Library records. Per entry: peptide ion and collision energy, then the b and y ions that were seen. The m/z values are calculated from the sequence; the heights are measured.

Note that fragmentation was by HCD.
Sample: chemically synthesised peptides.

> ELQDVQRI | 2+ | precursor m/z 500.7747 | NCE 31
m=132.102 i=6 y1
m=243.134 i=13 b2
m=288.203 i=26 y2
m=379.711 i=3 y6^2
m=416.262 i=53 y3
m=515.330 i=47 y4
m=630.357 i=100 y5
m=758.416 i=78 y6
m=871.500 i=3 y7

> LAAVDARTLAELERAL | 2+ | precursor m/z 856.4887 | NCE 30
m=185.128 i=7 b2
m=203.139 i=1 y2
m=256.166 i=8 b3
m=355.234 i=2 b4
m=359.240 i=10 y3
m=470.261 i=1 b5
m=488.283 i=2 y4
m=541.298 i=1 b6
m=556.309 i=2 b11^2
m=586.343 i=2 y10^2
m=601.367 i=11 y5
m=612.851 i=2 b12^2
m=621.862 i=100 y11^2
m=679.375 i=3 y12^2
m=697.399 i=3 b7
m=728.910 i=2 y13^2
m=730.409 i=3 y6
m=755.423 i=19 b14^2
m=764.428 i=5 y14^2
m=790.941 i=4 b15^2
m=798.447 i=1 b8
m=799.947 i=40 y15^2
m=801.446 i=4 y7
m=911.531 i=2 b9
m=914.531 i=3 y8
m=982.568 i=2 b10
m=1015.578 i=6 y9
m=1111.611 i=9 b11
m=1224.695 i=3 b12
m=1353.737 i=5 b13

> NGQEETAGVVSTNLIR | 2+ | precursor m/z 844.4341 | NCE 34
m=172.072 i=18 b2
m=175.119 i=30 y1
m=288.203 i=9 y2
m=300.130 i=38 b3
m=401.287 i=6 y3
m=429.173 i=13 b4
m=515.330 i=8 y4
m=558.215 i=2 b5
m=616.378 i=11 y5
m=659.263 i=2 b6
m=703.410 i=48 y6
m=787.322 i=1 b8
m=802.478 i=68 y7
m=901.547 i=20 y8
m=958.568 i=100 y9
m=1029.605 i=63 y10
m=1130.653 i=61 y11
m=1259.695 i=35 y12
m=1388.738 i=28 y13

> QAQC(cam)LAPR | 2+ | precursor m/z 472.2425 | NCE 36
m=175.119 i=68 y1
m=200.103 i=25 b2
m=272.172 i=91 y2
m=328.162 i=21 b3
m=343.209 i=89 y3
m=456.293 i=74 y4
m=616.324 i=100 y5
m=744.382 i=70 y6
m=815.419 i=29 y7

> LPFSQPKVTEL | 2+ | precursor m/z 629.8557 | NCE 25
m=132.102 i=5 y1
m=211.144 i=16 b2
m=261.145 i=5 y2
m=358.213 i=6 b3
m=362.192 i=6 y3
m=445.245 i=5 b4
m=499.787 i=3 b9^2
m=524.787 i=3 y9^2
m=564.308 i=24 b10^2
m=573.303 i=100 b5
m=686.408 i=34 y6
m=798.451 i=5 b7
m=814.467 i=5 y7
m=897.519 i=11 b8
m=901.499 i=19 y8
m=998.567 i=8 b9
m=1048.567 i=26 y9
m=1127.609 i=6 b10
m=1145.620 i=6 y10

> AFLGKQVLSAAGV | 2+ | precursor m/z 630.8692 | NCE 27
m=118.086 i=47 y1
m=175.108 i=100 y2
m=219.113 i=81 b2
m=246.145 i=76 y3
m=317.182 i=22 y4
m=332.197 i=24 b3
m=404.214 i=41 y5
m=429.266 i=24 b8^2
m=472.782 i=62 b9^2
m=508.300 i=24 b10^2
m=517.298 i=31 y6
m=521.816 i=16 y11^2
m=543.819 i=29 b11^2
m=572.330 i=22 b12^2
m=744.440 i=55 b7
m=857.524 i=74 b8
m=872.520 i=16 y9
m=929.541 i=47 y10
m=944.556 i=38 b9
m=1015.594 i=66 b10
m=1042.625 i=36 y11
m=1086.631 i=29 b11
m=1143.652 i=19 b12

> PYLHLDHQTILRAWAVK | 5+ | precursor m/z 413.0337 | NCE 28
m=147.113 i=100 y1
m=246.181 i=24 y2
m=252.152 i=4 y4^2
m=256.137 i=26 b4^2
m=261.123 i=59 b2
m=292.817 i=19 b7^3
m=317.218 i=18 y3
m=335.503 i=23 b8^3
m=365.722 i=13 y6^2
m=369.186 i=17 b9^3
m=370.192 i=18 b6^2
m=374.207 i=17 b3
m=422.264 i=92 y7^2
m=438.722 i=47 b7^2
m=441.595 i=18 y11^3
m=478.806 i=72 y8^2
m=479.937 i=19 y12^3
m=502.751 i=23 b8^2
m=511.266 i=17 b4
m=517.632 i=25 y13^3
m=520.288 i=11 b13^3
m=529.329 i=77 y9^2
m=553.275 i=12 b9^2
m=563.318 i=65 y14^3
m=574.335 i=6 y5
m=582.314 i=18 b14^3
m=593.359 i=26 y10^2
m=601.013 i=9 y15^3
m=605.993 i=12 b15^3
m=624.350 i=9 b5
m=661.888 i=9 y11^2
m=719.402 i=13 y12^2
m=730.436 i=5 y6
m=739.377 i=33 b6
m=744.410 i=4 b12^2
m=775.944 i=14 y13^2
m=779.928 i=15 b13^2
m=843.520 i=8 y7
m=844.473 i=5 y14^2
m=872.968 i=4 b14^2
m=876.436 i=9 b7

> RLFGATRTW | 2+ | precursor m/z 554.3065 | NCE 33
m=205.097 i=57 y1
m=270.192 i=10 b2
m=306.145 i=46 y2
m=401.738 i=88 b7^2
m=417.261 i=11 b3
m=452.262 i=36 b8^2
m=462.246 i=6 y3
m=474.282 i=9 b4
m=545.319 i=100 b5
m=563.294 i=6 y4
m=634.331 i=8 y5
m=646.367 i=29 b6
m=691.352 i=33 y6
m=838.421 i=76 y7
m=951.505 i=66 y8

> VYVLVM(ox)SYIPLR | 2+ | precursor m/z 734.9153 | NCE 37
m=175.119 i=17 y1
m=263.139 i=100 b2
m=288.203 i=1 y2
m=362.207 i=35 b3
m=385.256 i=50 y3
m=448.239 i=1 y7^2
m=475.292 i=8 b4
m=498.340 i=10 y4
m=661.403 i=13 y5
m=748.435 i=34 y6
m=895.471 i=23 y7
m=994.539 i=14 y8
m=1107.623 i=11 y9
m=1206.692 i=5 y10